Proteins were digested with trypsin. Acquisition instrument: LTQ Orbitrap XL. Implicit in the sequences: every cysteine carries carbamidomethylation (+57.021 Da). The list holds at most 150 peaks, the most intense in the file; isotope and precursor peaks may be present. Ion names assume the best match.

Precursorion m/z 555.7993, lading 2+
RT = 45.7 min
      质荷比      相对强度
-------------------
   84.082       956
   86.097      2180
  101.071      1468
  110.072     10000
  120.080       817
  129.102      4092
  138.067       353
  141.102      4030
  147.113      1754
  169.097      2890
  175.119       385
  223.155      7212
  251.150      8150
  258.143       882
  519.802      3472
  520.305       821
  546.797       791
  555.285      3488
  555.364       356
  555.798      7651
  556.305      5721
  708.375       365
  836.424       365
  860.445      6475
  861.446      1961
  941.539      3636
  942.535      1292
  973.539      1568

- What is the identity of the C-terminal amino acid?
  Lysine, K.

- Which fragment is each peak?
    84.082 Imm-K-NH3
  86.097 Imm-L/I
  101.071 Imm-Q
  110.072 Imm-H
  129.102 y1-H2O
  147.113 y1
  223.155 a2
  251.150 b2
  258.143 y2-NH3
  546.797 precursor-H2O++
  555.798 precursor++
  836.424 b8
  860.445 y8
  861.446 y8 isotope
  973.539 y9

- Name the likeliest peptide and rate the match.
  1. HLGADTLQQK 0.99